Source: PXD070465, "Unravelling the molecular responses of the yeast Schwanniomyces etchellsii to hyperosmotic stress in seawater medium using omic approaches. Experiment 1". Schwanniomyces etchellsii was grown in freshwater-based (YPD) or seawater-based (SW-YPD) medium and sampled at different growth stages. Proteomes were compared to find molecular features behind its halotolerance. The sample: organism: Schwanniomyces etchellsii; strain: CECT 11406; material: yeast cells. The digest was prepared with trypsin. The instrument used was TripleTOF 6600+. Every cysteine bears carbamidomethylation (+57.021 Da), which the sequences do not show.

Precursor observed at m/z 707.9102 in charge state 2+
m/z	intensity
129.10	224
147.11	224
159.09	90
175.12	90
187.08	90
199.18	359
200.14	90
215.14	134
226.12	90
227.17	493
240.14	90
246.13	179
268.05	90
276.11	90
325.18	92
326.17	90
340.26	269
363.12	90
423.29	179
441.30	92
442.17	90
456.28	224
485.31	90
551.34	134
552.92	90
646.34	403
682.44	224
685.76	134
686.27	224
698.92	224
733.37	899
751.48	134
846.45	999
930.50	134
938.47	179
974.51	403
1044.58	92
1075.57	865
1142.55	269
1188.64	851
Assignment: LLLTQISPESSVK
ID confidence: 99%
Modified residues: none | Precursor mass error: -1.4 ppm | Explained intensity: 71% | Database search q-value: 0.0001 | Precursor neutral mass: 1413.806 Da
Fragment assignments:
  147.11 y1
  199.18 a2
  215.14 internal-LT
  227.17 b2
  340.26 b3
  423.29 b4-H2O
  441.30 b4
  456.28 internal-LLTQ
  646.34 y6
  682.44 b6
  698.92 precursor-H2O^2+
  733.37 y7
  751.48 b7-H2O
  846.45 y8
  974.51 y9
  1075.57 y10
  1188.64 y11